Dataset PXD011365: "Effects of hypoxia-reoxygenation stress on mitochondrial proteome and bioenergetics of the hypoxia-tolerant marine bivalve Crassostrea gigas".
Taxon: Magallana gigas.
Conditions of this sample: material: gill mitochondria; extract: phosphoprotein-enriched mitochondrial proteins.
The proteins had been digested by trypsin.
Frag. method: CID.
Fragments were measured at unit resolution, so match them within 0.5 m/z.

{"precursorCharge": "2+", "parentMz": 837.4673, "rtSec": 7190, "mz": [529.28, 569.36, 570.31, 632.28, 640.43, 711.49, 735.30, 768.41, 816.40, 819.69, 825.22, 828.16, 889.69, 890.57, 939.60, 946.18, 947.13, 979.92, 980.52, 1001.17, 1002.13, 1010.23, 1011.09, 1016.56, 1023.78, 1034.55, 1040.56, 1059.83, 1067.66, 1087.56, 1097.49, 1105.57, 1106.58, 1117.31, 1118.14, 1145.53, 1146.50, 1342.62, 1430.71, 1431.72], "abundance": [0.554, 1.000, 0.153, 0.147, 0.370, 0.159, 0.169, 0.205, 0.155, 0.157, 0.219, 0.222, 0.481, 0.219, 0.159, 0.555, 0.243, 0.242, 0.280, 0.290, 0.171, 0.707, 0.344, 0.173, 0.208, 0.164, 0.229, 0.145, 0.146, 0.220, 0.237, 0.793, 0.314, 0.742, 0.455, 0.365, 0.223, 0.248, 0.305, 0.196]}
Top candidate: LFQAFQVSLAPEVPK
Match confidence: 90%
Lower-ranked matches: none close
Modified residues: none
Chemical formula: C80H124N18O21
Calculated monoisotopic mass: 1672.9188 Da
Share of listed intensity explained: 35%
Species: Magallana gigas
Peak identities: 569.36 y5 | 640.43 y6 | 939.60 y9 | 1067.66 y10 | 735.30 b6 | 1034.55 b9 | 1105.57 b10 | 1430.71 b13 | 816.40 b7-H2O | 1016.56 b9-H2O | 1087.56 b10-H2O | 570.31 y5 iso1 | 1106.58 b10 iso1 | 1431.72 b13 iso1